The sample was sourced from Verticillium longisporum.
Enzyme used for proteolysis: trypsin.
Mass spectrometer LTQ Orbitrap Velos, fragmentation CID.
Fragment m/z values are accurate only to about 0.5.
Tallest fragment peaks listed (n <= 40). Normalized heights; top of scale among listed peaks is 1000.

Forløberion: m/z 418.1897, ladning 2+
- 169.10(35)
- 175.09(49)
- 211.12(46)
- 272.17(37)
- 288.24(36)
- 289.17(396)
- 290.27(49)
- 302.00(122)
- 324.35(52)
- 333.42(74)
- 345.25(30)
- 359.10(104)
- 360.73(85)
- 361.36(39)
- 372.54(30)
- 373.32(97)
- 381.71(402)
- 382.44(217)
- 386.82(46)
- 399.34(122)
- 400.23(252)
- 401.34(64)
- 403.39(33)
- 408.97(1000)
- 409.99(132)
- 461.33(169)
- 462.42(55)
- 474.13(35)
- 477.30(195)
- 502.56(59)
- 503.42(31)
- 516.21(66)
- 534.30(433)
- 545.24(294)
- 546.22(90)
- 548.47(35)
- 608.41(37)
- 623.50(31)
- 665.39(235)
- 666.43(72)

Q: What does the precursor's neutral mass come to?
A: Multiplying (m/z − 1.00728) by 2 gives a neutral mass of 834.365 Da.

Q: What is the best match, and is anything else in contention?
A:
  [+27.9949]-C[+57.0215]LGGSSAR 0.90

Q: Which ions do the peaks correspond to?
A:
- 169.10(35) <n/a>
- 175.09(49) <y1>
- 211.12(46) <n/a>
- 272.17(37) <n/a>
- 288.24(36) <n/a>
- 289.17(396) <n/a>
- 290.27(49) <n/a>
- 302.00(122) <b2>
- 324.35(52) <y7 2+>
- 333.42(74) <n/a>
- 345.25(30) <n/a>
- 359.10(104) <b3>
- 360.73(85) <n/a>
- 361.36(39) <n/a>
- 372.54(30) <n/a>
- 373.32(97) <n/a>
- 381.71(402) <n/a>
- 382.44(217) <n/a>
- 386.82(46) <n/a>
- 399.34(122) <n/a>
- 400.23(252) <n/a>
- 401.34(64) <n/a>
- 403.39(33) <n/a>
- 408.97(1000) <p-H2O 2+>
- 409.99(132) <n/a>
- 461.33(169) <n/a>
- 462.42(55) <n/a>
- 474.13(35) <n/a>
- 477.30(195) <y5>
- 502.56(59) <n/a>
- 503.42(31) <n/a>
- 516.21(66) <y6-H2O>
- 534.30(433) <y6>
- 545.24(294) <n/a>
- 546.22(90) <n/a>
- 548.47(35) <n/a>
- 608.41(37) <n/a>
- 623.50(31) <n/a>
- 665.39(235) <n/a>
- 666.43(72) <n/a>

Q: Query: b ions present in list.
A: b2 and b3.

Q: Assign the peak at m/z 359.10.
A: It is b3 at m/z 359.10: the first 3 residues (CLG), charge 1+.

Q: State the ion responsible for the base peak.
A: m/z 408.97: p-H2O 2+, the whole peptide after loss of water.

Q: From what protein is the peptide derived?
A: Patulin synthase like protein (HYQ45_008904, A0A8I2ZLD1), residues 134 to 141 (not unique: other genes encoding it, 4).